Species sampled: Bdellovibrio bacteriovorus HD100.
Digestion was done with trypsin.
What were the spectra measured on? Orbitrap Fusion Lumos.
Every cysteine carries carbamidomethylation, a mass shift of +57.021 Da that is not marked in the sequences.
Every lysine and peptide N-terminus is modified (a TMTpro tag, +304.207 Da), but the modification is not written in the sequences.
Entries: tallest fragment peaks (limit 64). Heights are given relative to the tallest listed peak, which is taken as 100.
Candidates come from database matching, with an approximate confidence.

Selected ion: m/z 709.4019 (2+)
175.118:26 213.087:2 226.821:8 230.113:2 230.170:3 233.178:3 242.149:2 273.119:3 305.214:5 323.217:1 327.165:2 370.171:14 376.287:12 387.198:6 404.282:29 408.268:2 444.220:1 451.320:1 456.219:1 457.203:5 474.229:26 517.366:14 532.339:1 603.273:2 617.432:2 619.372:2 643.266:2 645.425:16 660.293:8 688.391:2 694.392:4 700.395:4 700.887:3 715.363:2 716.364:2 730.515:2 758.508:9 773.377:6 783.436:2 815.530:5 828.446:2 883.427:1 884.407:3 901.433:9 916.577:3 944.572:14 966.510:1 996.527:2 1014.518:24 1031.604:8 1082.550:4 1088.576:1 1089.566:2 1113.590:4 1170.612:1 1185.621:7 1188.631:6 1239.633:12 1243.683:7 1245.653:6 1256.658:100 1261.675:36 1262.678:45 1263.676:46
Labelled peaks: 175.118 = y1, 387.198 = y3, 474.229 = y4, 603.273 = y5, 660.293 = y6, 773.377 = y7, 901.433 = y8, 1014.518 = y9, 404.282 = b1, 517.366 = b2, 645.425 = b3, 758.508 = b4, 815.530 = b5, 944.572 = b6, 1031.604 = b7, 1243.683 = b9, 273.119 = y2-NH3, 370.171 = y3-NH3, 456.219 = y4-H2O, 457.203 = y4-NH3, 643.266 = y6-NH3, 883.427 = y8-H2O, 884.407 = y8-NH3, 376.287 = a1, 617.432 = a3, 730.515 = a4, 916.577 = a6, 700.395 = parent-H2O 2+, 700.887 = parent-NH3 2+, 213.087 = internal-PD, 242.149 = internal-IQ, 305.214 = whole tag
Best hit: VIQLGESPDR
Conf.: 99%
Mods: only the fixed ones
Elemental formula: C55[13C]7H105N15[15N]2O20
Matched intensity: 47%
Bonds covered: 8 of 9
Observed mass: 1416.789 Da
Another precursor seems to contribute: AGVSYVDYHIQFHQR/3 at m/z 708.70, with 532.339 = b3, 619.372 = b4, 715.363 = y5, 828.446 = y6, 996.527 = b7